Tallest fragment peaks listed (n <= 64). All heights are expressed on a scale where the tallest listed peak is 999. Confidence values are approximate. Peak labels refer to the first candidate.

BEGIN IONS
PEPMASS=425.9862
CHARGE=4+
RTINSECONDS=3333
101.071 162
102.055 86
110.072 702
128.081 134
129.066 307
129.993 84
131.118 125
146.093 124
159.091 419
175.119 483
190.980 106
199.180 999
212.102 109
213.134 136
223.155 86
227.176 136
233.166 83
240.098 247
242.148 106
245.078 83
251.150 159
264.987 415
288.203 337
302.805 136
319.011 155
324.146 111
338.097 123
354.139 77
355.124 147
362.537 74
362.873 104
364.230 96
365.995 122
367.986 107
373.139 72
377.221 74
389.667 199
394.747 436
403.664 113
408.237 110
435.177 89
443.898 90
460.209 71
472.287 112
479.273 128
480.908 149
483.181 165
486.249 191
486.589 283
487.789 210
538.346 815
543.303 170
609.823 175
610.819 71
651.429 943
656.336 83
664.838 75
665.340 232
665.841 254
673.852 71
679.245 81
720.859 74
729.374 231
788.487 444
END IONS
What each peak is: y1 +R at 175.119, y2 +L at 288.203, y3^2+ +H at 213.134, y4 +L at 538.346, y5 +L at 651.429, y6 +H at 788.487, y6^2+ at 394.747, y7^2+ +W at 487.789, y9^2+ +DE at 609.823, y10^2+ +Q at 673.852, b2 +II at 227.176, y3-NH3 at 408.237, y7-NH3^2+ at 479.273, y8-H2O^2+ at 543.303, y10-H2O^2+ at 664.838, y10-NH3^2+ at 665.340, y11-NH3^2+ at 729.374, a2 at 199.180, internal HL-CO at 223.155, internal IQ at 242.148, internal DE at 245.078, internal HL at 251.150, internal WH at 324.146, imm. Q at 101.071, imm. E at 102.055, imm. H at 110.072, imm. W at 159.091, y10-NH3^2+ isotope at 665.841
Best hit: IIQQDEWHLLHLR
Estimated confidence: 99%
Competing matches: none close
Modified residues: none | Theoretical neutral mass: 1699.9158 Da | Precursor error: -0.1 ppm | Matched intensity: 63% | Backbone bonds with an ion: 10 of 12

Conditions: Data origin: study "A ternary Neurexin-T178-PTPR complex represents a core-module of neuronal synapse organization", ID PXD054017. The study's record names Mus musculus and Rattus norvegicus. Enzyme used for proteolysis: trypsin.